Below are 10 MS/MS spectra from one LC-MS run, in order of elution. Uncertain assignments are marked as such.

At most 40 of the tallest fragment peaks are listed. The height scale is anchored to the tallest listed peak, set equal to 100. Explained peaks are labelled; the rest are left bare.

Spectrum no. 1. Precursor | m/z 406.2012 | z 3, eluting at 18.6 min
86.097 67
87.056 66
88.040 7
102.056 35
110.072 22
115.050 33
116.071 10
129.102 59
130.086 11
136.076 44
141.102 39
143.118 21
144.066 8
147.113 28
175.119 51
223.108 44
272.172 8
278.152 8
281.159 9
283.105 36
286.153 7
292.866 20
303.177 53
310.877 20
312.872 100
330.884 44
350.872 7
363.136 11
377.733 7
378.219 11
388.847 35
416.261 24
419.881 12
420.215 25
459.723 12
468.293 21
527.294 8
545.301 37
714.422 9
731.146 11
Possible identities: unassigned

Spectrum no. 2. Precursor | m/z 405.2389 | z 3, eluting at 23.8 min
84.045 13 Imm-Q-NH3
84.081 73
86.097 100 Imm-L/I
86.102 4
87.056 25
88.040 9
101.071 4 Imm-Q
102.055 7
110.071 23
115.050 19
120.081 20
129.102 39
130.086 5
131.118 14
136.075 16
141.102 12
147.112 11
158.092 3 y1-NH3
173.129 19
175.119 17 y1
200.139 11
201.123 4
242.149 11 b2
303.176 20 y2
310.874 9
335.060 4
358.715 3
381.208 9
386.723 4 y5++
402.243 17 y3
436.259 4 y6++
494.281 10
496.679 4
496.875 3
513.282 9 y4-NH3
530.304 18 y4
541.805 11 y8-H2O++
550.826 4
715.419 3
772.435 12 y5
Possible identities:
1) IQTVK(+114.04)QVQR [very strong]

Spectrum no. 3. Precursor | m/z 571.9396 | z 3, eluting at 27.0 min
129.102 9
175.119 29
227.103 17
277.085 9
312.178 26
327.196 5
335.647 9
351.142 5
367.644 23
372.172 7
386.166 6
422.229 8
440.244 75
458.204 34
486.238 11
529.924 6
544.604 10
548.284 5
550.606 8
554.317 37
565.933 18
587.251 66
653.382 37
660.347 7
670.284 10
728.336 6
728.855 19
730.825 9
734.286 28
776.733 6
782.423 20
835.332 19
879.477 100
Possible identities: unassigned

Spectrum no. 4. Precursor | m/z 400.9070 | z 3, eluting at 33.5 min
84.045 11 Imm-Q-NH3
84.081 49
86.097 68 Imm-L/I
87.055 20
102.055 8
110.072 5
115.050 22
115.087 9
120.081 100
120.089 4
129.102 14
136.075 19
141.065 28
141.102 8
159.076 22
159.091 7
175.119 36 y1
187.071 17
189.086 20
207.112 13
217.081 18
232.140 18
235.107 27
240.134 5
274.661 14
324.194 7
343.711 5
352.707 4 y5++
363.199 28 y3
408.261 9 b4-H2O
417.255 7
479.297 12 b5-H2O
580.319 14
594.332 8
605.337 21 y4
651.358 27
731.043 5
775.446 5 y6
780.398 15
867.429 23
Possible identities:
1) QAILAVK(+114.04)STR [strong]

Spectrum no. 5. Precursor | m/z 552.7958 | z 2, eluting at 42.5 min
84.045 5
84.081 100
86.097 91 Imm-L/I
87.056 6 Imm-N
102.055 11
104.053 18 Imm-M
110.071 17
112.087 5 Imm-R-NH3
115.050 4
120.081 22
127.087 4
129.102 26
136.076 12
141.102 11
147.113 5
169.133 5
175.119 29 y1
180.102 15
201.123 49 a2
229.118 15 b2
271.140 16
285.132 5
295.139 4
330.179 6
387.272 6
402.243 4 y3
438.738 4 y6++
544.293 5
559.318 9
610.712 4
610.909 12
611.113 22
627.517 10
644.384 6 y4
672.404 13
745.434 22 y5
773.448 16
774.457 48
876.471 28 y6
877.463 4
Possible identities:
1) DIMTK(+114.04)LNR [strong]

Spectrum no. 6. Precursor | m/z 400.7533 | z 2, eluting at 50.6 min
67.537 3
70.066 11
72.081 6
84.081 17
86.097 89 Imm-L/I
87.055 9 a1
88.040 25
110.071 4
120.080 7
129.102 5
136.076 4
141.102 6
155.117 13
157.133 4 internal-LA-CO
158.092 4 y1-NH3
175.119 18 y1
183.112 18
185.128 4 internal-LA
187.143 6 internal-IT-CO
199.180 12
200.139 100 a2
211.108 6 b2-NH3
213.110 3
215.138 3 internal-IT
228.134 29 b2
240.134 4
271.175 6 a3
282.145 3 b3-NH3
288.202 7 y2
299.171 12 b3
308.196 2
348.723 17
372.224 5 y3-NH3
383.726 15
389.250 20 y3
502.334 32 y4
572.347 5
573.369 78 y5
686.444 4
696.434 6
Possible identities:
1) NLAITLR [strong]

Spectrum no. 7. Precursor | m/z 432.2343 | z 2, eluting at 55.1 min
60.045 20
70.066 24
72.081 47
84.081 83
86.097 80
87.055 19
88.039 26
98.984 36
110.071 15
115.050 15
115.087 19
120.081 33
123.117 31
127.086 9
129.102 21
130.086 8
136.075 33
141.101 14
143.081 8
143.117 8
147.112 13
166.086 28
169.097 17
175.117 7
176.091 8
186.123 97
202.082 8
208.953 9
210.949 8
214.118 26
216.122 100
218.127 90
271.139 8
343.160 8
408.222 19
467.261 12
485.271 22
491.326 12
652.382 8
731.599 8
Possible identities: no confident match

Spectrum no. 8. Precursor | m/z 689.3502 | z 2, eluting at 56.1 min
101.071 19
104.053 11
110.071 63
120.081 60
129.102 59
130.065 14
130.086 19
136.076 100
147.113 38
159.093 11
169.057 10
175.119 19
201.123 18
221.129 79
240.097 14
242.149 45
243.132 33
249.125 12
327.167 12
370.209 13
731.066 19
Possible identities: no confident match

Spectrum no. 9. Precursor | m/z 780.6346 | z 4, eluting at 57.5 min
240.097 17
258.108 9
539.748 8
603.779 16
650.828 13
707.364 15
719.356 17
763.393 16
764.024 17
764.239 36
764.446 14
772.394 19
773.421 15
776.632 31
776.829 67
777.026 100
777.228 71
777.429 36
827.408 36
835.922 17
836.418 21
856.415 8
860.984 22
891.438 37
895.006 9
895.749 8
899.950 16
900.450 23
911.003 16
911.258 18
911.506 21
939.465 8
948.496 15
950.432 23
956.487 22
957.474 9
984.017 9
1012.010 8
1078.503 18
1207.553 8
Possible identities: no confident match

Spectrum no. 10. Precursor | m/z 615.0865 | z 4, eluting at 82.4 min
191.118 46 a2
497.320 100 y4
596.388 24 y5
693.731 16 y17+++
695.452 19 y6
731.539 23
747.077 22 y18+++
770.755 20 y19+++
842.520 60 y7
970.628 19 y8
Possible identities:
1) FAC(+57.02)FERTVEALYKFVVPKPR [strong]

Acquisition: Sample organism: Mus musculus. The study profiles protein ubiquitination in mouse macrophages polarized by different stimuli. Macrophages treated with PBS (control), LPS (pro-inflammatory) or IL-4 (alternative stimulation) were subjected to ubiquitin-remnant (K-ε-GG) peptide enrichment and label-free LC-MS/MS, one run per condition. Sample details: material: macrophages; treatment: lipopolysaccharide; extract: K-ε-GG ubiquitin remnant peptide enrichment. Proteins were subjected to digestion with trypsin. Instrument and fragmentation method: Q Exactive, HCD.